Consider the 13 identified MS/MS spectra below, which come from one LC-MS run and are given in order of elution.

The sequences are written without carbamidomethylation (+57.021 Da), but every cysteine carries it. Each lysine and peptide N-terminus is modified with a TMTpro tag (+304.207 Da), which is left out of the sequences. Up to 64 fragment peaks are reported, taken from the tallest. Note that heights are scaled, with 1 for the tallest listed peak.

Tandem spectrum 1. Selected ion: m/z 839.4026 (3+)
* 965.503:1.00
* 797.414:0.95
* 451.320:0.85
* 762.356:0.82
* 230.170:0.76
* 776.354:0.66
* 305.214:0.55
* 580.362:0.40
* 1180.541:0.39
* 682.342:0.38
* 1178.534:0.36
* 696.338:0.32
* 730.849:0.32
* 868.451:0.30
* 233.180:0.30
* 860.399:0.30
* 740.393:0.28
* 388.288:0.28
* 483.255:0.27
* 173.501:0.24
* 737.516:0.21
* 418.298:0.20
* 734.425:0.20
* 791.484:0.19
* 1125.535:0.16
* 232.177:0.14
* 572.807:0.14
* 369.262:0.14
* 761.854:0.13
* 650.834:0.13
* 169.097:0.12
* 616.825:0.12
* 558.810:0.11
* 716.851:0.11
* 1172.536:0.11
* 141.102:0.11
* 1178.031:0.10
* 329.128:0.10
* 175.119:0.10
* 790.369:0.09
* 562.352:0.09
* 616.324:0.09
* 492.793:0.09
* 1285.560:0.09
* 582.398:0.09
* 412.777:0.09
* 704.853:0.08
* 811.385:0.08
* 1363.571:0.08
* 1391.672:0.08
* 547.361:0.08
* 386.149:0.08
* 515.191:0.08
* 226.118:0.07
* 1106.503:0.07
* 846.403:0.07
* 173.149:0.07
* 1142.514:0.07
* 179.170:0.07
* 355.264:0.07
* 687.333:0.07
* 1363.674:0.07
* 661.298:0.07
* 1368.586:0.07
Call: KSCCSCCPAGCEK [almost certain]
Elemental formula: C82[13C]21H173N23[15N]6O32S5
Explained intensity: 55%
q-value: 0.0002
Matched peaks: 451.320: y1 | 580.362: y2 | 740.393: y3 | 797.414: y4 | 868.451: y5 | 965.503: y6 | 483.255: y6^2+ | 1125.535: y7 | 1285.560: y8 | 737.516: b1 | 369.262: b1^2+ | 412.777: b2^2+ | 492.793: b3^2+ | 572.807: b4^2+ | 616.324: b5^2+ | 1391.672: b6 | 696.338: b6^2+ | 776.354: b7^2+ | 860.399: b9^2+ | 562.352: y2-H2O | 687.333: b6-H2O^2+ | 1363.674: a6 | 141.102: internal-PA-CO | 169.097: internal-PA | 226.118: internal-PAG | 329.128: internal-CPA | 386.149: internal-CPAG | 515.191: internal-PAGCE | 305.214: tag ion | 616.825: b5^2+ M+1

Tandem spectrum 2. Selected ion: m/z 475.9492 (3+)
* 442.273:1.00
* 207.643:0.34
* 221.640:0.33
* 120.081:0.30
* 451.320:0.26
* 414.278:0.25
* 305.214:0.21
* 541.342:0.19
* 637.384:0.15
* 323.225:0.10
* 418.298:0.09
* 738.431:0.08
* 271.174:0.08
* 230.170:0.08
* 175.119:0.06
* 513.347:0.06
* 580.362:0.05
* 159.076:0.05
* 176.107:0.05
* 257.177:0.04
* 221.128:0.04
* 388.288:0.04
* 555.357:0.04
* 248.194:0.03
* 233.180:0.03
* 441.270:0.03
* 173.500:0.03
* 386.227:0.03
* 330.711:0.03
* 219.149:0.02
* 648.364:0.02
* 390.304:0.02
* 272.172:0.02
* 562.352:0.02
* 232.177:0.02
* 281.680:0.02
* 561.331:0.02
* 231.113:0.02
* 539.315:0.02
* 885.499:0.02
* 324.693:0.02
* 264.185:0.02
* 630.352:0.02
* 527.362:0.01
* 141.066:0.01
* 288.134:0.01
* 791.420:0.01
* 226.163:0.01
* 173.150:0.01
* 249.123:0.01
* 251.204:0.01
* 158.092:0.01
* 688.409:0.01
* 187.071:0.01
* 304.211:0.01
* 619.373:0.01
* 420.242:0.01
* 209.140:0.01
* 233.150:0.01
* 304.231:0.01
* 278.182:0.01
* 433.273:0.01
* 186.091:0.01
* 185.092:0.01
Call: HVFTGEK [almost certain]
Elemental formula: C53[13C]14H106N12[15N]4O17
Explained intensity: 70%
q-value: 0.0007
Matched peaks: 451.320: y1 | 226.163: y1^2+ | 580.362: y2 | 637.384: y3 | 738.431: y4 | 885.499: y5 | 442.273: b1 | 221.640: b1^2+ | 541.342: b2 | 271.174: b2^2+ | 688.409: b3 | 562.352: y2-H2O | 281.680: y2-H2O^2+ | 619.373: y3-H2O | 386.227: b4-H2O^2+ | 414.278: a1 | 513.347: a2 | 141.066: internal-TG-H2O | 159.076: internal-TG | 187.071: internal-GE | 221.128: internal-FT-CO | 231.113: internal-FT-H2O | 249.123: internal-FT | 120.081: imm(F) | 305.214: tag ion

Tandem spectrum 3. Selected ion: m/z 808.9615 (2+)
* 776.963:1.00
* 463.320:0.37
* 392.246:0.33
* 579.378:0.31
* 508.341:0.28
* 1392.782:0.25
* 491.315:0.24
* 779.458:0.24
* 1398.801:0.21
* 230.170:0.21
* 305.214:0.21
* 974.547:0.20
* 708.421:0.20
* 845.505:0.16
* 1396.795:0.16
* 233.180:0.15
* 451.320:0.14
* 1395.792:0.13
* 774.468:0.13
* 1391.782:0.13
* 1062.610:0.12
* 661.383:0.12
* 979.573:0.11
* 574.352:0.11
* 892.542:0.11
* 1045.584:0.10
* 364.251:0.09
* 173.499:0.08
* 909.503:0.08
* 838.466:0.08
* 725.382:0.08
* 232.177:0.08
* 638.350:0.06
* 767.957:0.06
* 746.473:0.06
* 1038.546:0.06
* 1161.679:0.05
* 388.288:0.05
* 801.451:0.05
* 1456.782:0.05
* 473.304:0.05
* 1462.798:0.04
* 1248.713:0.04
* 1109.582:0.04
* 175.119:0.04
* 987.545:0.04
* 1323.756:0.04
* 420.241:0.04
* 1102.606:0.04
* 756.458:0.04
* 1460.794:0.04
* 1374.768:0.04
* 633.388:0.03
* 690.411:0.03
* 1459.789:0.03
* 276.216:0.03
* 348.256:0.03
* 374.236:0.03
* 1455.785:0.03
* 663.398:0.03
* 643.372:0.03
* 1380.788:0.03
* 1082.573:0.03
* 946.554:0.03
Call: SVM[Oxidation]SLAEAGK [almost certain]
Elemental formula: C57[13C]14H123N13[15N]4O22S
Explained intensity: 69%
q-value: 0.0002
Matched peaks: 451.320: y1 | 508.341: y2 | 579.378: y3 | 708.421: y4 | 779.458: y5 | 892.542: y6 | 979.573: y7 | 392.246: b1 | 491.315: b2 | 638.350: b3 | 725.382: b4 | 838.466: b5 | 909.503: b6 | 1038.546: b7 | 1109.582: b8 | 690.411: y4-H2O | 1062.610: y8-CH4SO | 1161.679: y9-CH4SO | 473.304: b2-H2O | 574.352: b3-CH4SO | 661.383: b4-CH4SO | 774.468: b5-CH4SO | 845.505: b6-CH4SO | 974.547: b7-CH4SO | 1045.584: b8-CH4SO | 1102.606: b9-CH4SO | 364.251: a1 | 463.320: a2 | 776.963: p-CH4SO^2+ | 305.214: tag ion

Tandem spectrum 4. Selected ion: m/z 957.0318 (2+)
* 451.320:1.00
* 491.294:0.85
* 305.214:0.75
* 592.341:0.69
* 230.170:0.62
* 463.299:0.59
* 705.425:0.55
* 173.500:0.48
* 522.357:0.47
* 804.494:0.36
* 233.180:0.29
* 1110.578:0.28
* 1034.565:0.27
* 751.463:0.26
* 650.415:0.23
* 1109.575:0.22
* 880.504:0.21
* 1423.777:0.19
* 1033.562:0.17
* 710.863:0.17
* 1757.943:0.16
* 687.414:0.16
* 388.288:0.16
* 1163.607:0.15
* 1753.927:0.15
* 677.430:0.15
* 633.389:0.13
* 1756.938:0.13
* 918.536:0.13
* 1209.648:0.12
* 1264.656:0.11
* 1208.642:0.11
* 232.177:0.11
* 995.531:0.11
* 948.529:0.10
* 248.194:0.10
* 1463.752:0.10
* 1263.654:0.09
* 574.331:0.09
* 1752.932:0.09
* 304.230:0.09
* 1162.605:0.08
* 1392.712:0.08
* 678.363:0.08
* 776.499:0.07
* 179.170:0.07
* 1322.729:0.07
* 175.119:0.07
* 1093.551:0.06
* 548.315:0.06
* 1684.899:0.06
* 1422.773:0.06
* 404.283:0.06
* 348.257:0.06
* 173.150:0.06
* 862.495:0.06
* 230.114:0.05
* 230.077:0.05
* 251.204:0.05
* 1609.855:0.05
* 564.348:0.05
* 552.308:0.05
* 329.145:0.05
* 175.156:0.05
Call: WTLVNDETQAK [almost certain]
Elemental formula: C73[13C]14H139N17[15N]4O26
Explained intensity: 67%
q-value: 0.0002
Matched peaks: 451.320: y1 | 522.357: y2 | 650.415: y3 | 751.463: y4 | 880.504: y5 | 995.531: y6 | 1109.575: y7 | 1208.642: y8 | 1422.773: y10 | 491.294: b1 | 592.341: b2 | 705.425: b3 | 804.494: b4 | 918.536: b5 | 1033.562: b6 | 1162.605: b7 | 1263.654: b8 | 633.389: y3-NH3 | 862.495: y5-H2O | 574.331: b2-H2O | 687.414: b3-H2O | 463.299: a1 | 564.348: a2 | 677.430: a3 | 776.499: a4 | 948.529: p-NH3^2+ | 230.077: internal-ND | 230.114: internal-TQ | 329.145: internal-VND | 305.214: tag ion | 1110.578: y7 M+1 | 1209.648: y8 M+1 | 1264.656: b8 M+1

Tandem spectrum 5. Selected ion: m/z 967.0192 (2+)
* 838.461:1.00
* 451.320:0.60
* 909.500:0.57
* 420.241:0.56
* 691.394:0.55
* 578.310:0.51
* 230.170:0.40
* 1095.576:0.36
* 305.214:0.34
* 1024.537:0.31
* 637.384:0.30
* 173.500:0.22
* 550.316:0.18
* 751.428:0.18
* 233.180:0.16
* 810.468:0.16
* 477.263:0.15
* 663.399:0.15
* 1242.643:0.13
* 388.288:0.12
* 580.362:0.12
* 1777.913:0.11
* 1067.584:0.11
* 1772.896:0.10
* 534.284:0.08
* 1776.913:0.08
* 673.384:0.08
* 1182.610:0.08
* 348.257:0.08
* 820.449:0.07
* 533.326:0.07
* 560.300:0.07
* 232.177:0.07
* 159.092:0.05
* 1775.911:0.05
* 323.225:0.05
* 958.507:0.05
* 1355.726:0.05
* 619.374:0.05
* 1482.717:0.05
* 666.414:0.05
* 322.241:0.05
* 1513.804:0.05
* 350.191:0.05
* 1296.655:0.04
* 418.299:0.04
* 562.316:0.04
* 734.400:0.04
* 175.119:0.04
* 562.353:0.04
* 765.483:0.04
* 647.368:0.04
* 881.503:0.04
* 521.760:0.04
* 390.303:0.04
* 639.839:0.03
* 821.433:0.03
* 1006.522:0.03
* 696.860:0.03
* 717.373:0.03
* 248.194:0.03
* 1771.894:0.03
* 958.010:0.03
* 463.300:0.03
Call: DGTLFAWSNGEK [almost certain]
Elemental formula: C75[13C]14H135N17[15N]4O26
Explained intensity: 76%
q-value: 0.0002
Matched peaks: 451.320: y1 | 580.362: y2 | 637.384: y3 | 751.428: y4 | 1024.537: y6 | 1242.643: y8 | 1355.726: y9 | 1513.804: y11 | 420.241: b1 | 477.263: b2 | 578.310: b3 | 691.394: b4 | 838.461: b5 | 909.500: b6 | 1095.576: b7 | 1182.610: b8 | 1296.655: b9 | 1482.717: b11 | 562.353: y2-H2O | 619.374: y3-H2O | 734.400: y4-NH3 | 821.433: y5-NH3 | 1006.522: y6-H2O | 560.300: b3-H2O | 673.384: b4-H2O | 820.449: b5-H2O | 550.316: a3 | 663.399: a4 | 810.468: a5 | 881.503: a6 | 1067.584: a7 | 958.010: p-H2O^2+ | 958.507: p-NH3^2+ | 159.092: imm(W) | 305.214: tag ion

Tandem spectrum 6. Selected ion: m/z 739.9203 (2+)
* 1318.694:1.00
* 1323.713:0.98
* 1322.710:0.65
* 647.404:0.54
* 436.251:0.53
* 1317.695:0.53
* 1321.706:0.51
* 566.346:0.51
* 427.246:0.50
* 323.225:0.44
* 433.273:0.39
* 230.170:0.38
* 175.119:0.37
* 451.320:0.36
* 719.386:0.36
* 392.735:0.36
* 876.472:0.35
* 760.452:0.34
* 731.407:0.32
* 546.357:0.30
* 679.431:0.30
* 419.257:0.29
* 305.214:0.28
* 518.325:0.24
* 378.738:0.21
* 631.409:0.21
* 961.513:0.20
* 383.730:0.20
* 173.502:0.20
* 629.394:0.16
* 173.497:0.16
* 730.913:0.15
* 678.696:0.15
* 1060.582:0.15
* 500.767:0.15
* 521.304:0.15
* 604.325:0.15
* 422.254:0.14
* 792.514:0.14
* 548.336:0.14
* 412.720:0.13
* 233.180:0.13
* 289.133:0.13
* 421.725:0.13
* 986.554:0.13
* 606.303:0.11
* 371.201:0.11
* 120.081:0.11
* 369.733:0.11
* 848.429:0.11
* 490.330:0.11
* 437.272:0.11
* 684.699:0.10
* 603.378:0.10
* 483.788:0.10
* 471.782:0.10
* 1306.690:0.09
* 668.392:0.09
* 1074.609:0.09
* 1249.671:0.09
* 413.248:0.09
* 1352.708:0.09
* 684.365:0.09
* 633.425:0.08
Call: NVLELSNVMR [almost certain]
Elemental formula: C57[13C]7H112N16[15N]2O19S
Explained intensity: 22%
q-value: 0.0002
Matched peaks: 175.119: y1 | 606.303: y5 | 719.386: y6 | 848.429: y7 | 961.513: y8 | 1060.582: y9 | 419.257: b1 | 518.325: b2 | 631.409: b3 | 760.452: b4 | 1074.609: b7 | 289.133: y2-NH3 | 490.330: a2 | 730.913: p-H2O^2+ | 731.407: p-NH3^2+ | 305.214: tag ion

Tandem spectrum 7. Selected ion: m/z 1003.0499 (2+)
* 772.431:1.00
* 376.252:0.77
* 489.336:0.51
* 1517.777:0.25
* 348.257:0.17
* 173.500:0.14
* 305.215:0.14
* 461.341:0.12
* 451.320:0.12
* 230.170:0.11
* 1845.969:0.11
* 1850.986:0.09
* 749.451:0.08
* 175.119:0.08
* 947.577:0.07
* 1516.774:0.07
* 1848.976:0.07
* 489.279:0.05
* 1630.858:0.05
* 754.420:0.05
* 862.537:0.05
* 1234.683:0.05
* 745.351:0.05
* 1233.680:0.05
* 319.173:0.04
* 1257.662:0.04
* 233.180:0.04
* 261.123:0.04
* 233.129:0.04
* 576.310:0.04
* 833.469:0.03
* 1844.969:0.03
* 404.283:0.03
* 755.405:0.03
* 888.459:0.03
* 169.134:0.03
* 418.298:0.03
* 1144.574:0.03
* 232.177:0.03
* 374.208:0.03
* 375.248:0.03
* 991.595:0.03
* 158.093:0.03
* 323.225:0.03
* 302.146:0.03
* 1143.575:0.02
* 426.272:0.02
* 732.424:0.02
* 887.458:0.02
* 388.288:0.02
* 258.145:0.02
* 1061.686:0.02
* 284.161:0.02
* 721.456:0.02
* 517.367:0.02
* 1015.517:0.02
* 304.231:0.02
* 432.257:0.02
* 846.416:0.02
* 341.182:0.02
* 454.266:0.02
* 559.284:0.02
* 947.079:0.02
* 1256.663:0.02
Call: ALPYLQQDPVSGLSGR [almost certain]
Elemental formula: C83[13C]7H146N22[15N]2O27
Explained intensity: 71%
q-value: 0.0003
Matched peaks: 175.119: y1 | 319.173: y3 | 432.257: y4 | 489.279: y5 | 576.310: y6 | 772.431: y8 | 887.458: y9 | 1015.517: y10 | 1143.575: y11 | 1256.663: y12 | 1516.774: y14 | 376.252: b1 | 489.336: b2 | 749.451: b4 | 862.537: b5 | 1233.680: b8 | 158.093: y1-NH3 | 302.146: y3-NH3 | 559.284: y6-NH3 | 754.420: y8-H2O | 755.405: y8-NH3 | 348.257: a1 | 461.341: a2 | 721.456: a4 | 233.129: internal-PY-CO | 258.145: internal-SGL | 261.123: internal-PY | 284.161: internal-PVS | 341.182: internal-PVSG | 374.208: internal-LPY | 454.266: internal-PVSGL | 745.351: internal-PYLQQD | 305.215: tag ion | 1144.574: y11 M+1 | 1234.683: b8 M+1

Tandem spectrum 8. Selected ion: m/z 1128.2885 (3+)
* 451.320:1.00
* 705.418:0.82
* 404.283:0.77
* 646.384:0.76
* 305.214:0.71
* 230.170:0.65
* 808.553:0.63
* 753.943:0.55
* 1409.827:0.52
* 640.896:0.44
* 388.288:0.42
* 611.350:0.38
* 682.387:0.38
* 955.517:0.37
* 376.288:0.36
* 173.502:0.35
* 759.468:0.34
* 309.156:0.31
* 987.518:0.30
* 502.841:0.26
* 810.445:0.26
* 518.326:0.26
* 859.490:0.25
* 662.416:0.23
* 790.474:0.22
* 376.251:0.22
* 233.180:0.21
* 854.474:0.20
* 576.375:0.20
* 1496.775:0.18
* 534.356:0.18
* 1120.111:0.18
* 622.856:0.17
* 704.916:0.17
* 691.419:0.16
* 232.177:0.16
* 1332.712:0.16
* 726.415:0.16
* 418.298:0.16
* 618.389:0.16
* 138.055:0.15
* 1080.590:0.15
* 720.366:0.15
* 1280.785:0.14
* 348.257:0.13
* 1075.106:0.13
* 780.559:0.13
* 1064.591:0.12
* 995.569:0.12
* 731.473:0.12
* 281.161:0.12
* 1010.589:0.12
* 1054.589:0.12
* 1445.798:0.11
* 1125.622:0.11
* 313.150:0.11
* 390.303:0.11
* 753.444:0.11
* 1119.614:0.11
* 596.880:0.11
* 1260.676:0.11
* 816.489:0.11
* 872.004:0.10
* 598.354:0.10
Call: AKPVFEEPPNPTNVEASLQQM[Oxidation]K [almost certain]
Elemental formula: C132[13C]21H247N31[15N]6O45S
Explained intensity: 49%
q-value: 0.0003
Matched peaks: 451.320: y1 | 598.354: y2 | 726.415: y3 | 854.474: y4 | 1054.589: y6 | 1125.622: y7 | 987.518: y15^2+ | 376.251: b1 | 808.553: b2 | 502.841: b4^2+ | 576.375: b5^2+ | 1280.785: b6 | 640.896: b6^2+ | 1409.827: b7 | 705.418: b7^2+ | 753.943: b8^2+ | 859.490: b10^2+ | 534.356: y2-CH4SO | 662.416: y3-CH4SO | 790.474: y4-CH4SO | 955.517: y15-CH4SO^2+ | 348.257: a1 | 780.559: a2 | 309.156: internal-PPN | 313.150: internal-NPT | 305.214: tag ion

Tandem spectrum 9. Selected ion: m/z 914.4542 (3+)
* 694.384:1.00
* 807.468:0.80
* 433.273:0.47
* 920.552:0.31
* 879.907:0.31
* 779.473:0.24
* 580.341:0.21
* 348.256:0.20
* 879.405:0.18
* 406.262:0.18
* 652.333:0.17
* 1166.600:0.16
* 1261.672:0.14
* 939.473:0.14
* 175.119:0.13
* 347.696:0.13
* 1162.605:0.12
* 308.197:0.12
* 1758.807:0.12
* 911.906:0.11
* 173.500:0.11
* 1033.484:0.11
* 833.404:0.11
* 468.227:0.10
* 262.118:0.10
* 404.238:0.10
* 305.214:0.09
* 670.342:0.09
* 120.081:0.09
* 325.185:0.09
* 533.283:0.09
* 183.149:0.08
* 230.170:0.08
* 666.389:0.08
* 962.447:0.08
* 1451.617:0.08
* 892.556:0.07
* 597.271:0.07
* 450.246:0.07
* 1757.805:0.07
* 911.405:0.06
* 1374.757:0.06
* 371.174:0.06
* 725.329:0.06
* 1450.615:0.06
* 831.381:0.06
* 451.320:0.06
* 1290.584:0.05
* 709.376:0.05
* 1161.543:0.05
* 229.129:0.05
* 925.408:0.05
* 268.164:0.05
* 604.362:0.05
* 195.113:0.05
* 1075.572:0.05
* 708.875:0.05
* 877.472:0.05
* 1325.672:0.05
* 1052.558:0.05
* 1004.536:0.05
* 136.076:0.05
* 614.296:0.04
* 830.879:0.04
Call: QFNLIPPICEQAEYHM[Oxidation]FQR [highly likely]
Elemental formula: C117[13C]7H186N30[15N]2O34S2
Explained intensity: 70%
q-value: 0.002
Matched peaks: 175.119: y1 | 450.246: y3 | 911.405: y14^2+ | 433.273: b1 | 580.341: b2 | 694.384: b3 | 807.468: b4 | 920.552: b5 | 533.283: y4-CH4SO | 670.342: y5-CH4SO | 833.404: y6-CH4SO | 962.447: y7-CH4SO | 1033.484: y8-CH4SO | 1161.543: y9-CH4SO | 1290.584: y10-CH4SO | 1450.615: y11-CH4SO | 1757.805: y14-CH4SO | 879.405: y14-CH4SO^2+ | 666.389: a3 | 779.473: a4 | 892.556: a5 | 195.113: internal-PP | 262.118: internal-FN | 308.197: internal-IPP | 371.174: internal-PIC | 468.227: internal-PPIC | 597.271: internal-PPICE | 725.329: internal-PPICEQ | 120.081: imm(F) | 136.076: imm(Y) | 305.214: tag ion | 879.907: y14-CH4SO^2+ M+1 | 911.906: y14^2+ M+1 | 1451.617: y11-CH4SO M+1 | 1758.807: y14-CH4SO M+1

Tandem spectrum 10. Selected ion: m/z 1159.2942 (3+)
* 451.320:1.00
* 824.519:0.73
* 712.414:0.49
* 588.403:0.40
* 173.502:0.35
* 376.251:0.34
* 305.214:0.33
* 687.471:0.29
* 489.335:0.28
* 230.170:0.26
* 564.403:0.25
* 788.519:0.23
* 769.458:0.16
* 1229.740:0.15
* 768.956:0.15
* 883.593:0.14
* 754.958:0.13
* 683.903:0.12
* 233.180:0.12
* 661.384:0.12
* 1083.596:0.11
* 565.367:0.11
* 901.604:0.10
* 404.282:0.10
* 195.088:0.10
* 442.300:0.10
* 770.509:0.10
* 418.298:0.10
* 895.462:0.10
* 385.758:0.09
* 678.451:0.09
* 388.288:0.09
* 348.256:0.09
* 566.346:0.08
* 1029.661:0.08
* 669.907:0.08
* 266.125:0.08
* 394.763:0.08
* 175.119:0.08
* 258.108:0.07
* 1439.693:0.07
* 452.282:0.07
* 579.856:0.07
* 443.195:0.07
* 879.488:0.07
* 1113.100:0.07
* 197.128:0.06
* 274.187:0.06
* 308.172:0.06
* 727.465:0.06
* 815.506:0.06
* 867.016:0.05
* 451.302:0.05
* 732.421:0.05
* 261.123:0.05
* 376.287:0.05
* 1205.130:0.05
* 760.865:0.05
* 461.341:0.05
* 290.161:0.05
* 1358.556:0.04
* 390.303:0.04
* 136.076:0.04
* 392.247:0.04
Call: ALVVTIQEAHGLPVMDGQTQGSDPYIK [almost certain]
Elemental formula: C142[13C]14H253N35[15N]4O47S
Explained intensity: 68%
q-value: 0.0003
Matched peaks: 451.320: y1 | 564.403: y2 | 727.465: y3 | 824.519: y4 | 1083.596: y7 | 376.251: b1 | 489.335: b2 | 588.403: b3 | 687.471: b4 | 788.519: b5 | 901.604: b6 | 1029.661: b7 | 1229.740: b9 | 683.903: b10^2+ | 712.414: b11^2+ | 768.956: b12^2+ | 867.016: b14^2+ | 770.509: b5-H2O | 883.593: b6-H2O | 348.256: a1 | 461.341: a2 | 195.088: internal-HG | 197.128: internal-PV | 258.108: internal-QE | 261.123: internal-PY | 266.125: internal-AHG | 308.172: internal-HGL | 443.195: internal-PVMD | 136.076: imm(Y) | 305.214: tag ion | 769.458: b12^2+ M+1

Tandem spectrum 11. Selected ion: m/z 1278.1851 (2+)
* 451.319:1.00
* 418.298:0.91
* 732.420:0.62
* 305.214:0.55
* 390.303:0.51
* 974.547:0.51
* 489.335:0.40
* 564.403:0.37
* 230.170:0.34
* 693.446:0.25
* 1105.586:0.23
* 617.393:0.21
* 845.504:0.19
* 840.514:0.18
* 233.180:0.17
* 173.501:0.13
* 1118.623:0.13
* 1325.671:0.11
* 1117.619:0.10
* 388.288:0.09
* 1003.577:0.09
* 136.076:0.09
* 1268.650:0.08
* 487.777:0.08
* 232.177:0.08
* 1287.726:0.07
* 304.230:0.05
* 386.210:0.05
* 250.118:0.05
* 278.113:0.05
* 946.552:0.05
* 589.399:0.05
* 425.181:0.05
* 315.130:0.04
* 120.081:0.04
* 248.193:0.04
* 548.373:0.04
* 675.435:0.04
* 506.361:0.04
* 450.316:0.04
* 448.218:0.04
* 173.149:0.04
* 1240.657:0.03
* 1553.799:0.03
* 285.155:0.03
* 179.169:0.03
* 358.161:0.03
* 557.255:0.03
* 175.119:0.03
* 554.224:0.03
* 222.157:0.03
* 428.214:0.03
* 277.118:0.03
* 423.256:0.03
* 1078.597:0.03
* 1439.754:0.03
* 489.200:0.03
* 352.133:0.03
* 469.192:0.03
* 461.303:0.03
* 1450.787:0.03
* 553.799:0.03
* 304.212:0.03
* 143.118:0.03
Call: IAQDLEMYGINYFEIK [almost certain]
Elemental formula: C106[13C]14H185N21[15N]4O33S
Explained intensity: 82%
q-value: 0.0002
Matched peaks: 451.319: y1 | 564.403: y2 | 693.446: y3 | 840.514: y4 | 1003.577: y5 | 1117.619: y6 | 1287.726: y8 | 1450.787: y9 | 418.298: b1 | 489.335: b2 | 617.393: b3 | 732.420: b4 | 845.504: b5 | 974.547: b6 | 1105.586: b7 | 1268.650: b8 | 1325.671: b9 | 675.435: y3-H2O | 390.303: a1 | 589.399: a3 | 946.552: a6 | 1240.657: a8 | 250.118: internal-NY-CO | 277.118: internal-FE | 278.113: internal-NY | 285.155: internal-GIN | 315.130: internal-AQD | 352.133: internal-MYG | 358.161: internal-DLE | 425.181: internal-NYF | 428.214: internal-AQDL | 448.218: internal-YGIN | 489.200: internal-DLEM | 554.224: internal-NYFE | 120.081: imm(F) | 136.076: imm(Y) | 305.214: tag ion | 1118.623: y6 M+1

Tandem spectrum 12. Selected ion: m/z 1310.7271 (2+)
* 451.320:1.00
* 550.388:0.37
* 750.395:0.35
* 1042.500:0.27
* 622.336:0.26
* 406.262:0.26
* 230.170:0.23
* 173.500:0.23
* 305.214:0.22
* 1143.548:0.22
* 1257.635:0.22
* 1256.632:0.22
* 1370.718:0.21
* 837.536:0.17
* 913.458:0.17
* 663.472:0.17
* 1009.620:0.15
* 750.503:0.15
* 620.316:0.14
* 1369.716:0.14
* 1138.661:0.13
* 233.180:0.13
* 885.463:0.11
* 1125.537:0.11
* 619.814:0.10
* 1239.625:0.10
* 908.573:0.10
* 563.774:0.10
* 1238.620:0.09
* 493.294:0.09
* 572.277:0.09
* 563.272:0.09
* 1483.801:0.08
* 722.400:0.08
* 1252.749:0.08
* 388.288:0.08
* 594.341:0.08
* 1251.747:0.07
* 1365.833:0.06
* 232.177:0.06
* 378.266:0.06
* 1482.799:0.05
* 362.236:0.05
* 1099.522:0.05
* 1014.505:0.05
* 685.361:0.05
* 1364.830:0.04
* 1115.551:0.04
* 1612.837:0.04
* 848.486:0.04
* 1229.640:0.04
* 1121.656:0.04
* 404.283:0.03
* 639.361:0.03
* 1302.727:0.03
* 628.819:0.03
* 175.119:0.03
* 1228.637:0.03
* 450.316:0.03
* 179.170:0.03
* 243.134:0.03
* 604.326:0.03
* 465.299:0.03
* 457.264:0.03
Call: TSEQYETLLIETASSLVK [almost certain]
Elemental formula: C104[13C]14H196N22[15N]4O39
Explained intensity: 78%
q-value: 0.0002
Matched peaks: 451.320: y1 | 550.388: y2 | 663.472: y3 | 750.503: y4 | 837.536: y5 | 908.573: y6 | 1009.620: y7 | 1138.661: y8 | 1251.747: y9 | 1364.830: y10 | 406.262: b1 | 493.294: b2 | 622.336: b3 | 750.395: b4 | 913.458: b5 | 1042.500: b6 | 1143.548: b7 | 1256.632: b8 | 1369.716: b9 | 1482.799: b10 | 604.326: b3-H2O | 1125.537: b7-H2O | 1238.620: b8-H2O | 378.266: a1 | 465.299: a2 | 594.341: a3 | 722.400: a4 | 885.463: a5 | 1014.505: a6 | 1115.551: a7 | 1228.637: a8 | 243.134: internal-IE | 457.264: internal-ETLL | 305.214: tag ion | 1229.640: a8 M+1 | 1239.625: b8-H2O M+1 | 1252.749: y9 M+1 | 1257.635: b8 M+1 | 1365.833: y10 M+1 | 1370.718: b9 M+1 | 1483.801: b10 M+1

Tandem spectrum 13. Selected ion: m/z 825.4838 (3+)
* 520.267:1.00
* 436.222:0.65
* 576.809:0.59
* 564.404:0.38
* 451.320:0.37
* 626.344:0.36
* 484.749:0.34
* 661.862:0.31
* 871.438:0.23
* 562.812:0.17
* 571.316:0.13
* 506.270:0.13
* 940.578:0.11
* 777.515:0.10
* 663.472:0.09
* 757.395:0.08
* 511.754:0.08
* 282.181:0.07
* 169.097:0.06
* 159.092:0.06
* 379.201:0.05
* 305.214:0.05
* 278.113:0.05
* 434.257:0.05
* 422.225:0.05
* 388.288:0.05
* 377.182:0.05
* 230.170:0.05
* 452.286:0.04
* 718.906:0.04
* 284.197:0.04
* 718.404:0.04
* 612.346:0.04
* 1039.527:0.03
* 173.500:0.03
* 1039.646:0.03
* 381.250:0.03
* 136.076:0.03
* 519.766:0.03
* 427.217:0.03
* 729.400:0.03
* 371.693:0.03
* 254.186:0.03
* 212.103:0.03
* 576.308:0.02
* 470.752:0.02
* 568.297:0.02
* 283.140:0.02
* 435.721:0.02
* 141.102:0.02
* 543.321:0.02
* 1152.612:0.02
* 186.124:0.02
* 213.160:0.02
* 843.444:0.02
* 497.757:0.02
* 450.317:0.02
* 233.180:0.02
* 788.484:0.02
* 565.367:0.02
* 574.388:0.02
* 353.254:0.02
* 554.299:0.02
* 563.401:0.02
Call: EHWNPAIVALVYNVLK [almost certain]
Elemental formula: C105[13C]14H186N24[15N]4O28
Explained intensity: 88%
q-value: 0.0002
Matched peaks: 451.320: y1 | 564.404: y2 | 663.472: y3 | 777.515: y4 | 940.578: y5 | 1039.646: y6 | 434.257: b1 | 571.316: b2 | 757.395: b3 | 379.201: b3^2+ | 871.438: b4 | 436.222: b4^2+ | 484.749: b5^2+ | 1039.527: b6 | 520.267: b6^2+ | 1152.612: b7 | 576.809: b7^2+ | 626.344: b8^2+ | 661.862: b9^2+ | 718.404: b10^2+ | 427.217: b4-H2O^2+ | 511.754: b6-NH3^2+ | 568.297: b7-NH3^2+ | 543.321: a2 | 729.400: a3 | 843.444: a4 | 141.102: internal-PA-CO | 169.097: internal-PA | 212.103: internal-NP | 213.160: internal-IV | 278.113: internal-YN | 282.181: internal-PAI | 283.140: internal-NPA | 284.197: internal-AIV | 377.182: internal-VYN | 381.250: internal-PAIV | 452.286: internal-PAIVA | 565.367: internal-PAIVAL | 136.076: imm(Y) | 159.092: imm(W) | 305.214: tag ion | 718.906: b10^2+ M+1

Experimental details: Organism: Rattus norvegicus. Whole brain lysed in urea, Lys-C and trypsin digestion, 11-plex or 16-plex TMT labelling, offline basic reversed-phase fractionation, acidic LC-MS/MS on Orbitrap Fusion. Sample conditions: material: whole brain. Proteolysis was carried out with trypsin. Setup: Orbitrap Fusion, HCD.